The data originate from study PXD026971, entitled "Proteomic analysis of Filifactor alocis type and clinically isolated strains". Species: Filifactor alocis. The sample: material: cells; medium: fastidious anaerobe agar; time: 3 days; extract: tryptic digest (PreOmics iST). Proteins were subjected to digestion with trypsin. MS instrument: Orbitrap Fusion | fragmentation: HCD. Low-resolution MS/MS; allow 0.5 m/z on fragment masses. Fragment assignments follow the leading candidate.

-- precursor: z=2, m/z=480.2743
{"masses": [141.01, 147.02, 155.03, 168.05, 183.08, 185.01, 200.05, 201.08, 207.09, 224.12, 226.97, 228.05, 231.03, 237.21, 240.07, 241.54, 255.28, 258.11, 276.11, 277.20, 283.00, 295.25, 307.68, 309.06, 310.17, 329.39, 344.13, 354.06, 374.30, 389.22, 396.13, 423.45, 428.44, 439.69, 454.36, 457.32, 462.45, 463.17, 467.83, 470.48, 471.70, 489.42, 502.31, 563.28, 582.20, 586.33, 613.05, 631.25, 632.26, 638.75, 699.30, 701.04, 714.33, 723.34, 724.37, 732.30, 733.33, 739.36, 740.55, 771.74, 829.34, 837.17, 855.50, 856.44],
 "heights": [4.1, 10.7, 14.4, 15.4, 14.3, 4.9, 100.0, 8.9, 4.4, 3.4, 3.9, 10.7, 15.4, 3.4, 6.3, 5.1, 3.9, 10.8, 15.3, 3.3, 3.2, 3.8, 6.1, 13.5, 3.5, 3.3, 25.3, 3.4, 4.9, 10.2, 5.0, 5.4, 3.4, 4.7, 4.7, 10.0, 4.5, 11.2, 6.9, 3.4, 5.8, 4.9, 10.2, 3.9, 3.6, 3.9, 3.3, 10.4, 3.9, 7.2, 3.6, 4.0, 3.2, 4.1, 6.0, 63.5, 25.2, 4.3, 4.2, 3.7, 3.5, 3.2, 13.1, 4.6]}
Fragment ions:
147.02,y(1)
276.11,y(2)
389.22,y(3)
502.31,y(4)
631.25,y(5)
732.30,y(6)
228.05,b(2)
258.11,y(2)-H2O
714.33,y(6)-H2O
200.05,a(2)
632.26,y(5)+i
733.33,y(6)+i
Leading candidate: NITELIEK
Conf.: 99%
Elemental formula: C42H74N10O15 | Precursor mass error: +0.6 ppm | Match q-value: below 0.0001 | From protein: SMI1 / KNR4 family protein (HMPREF0389_00620, D6GPJ9) | Position in protein: 182-189 | Stretches of unproven order: N1-I2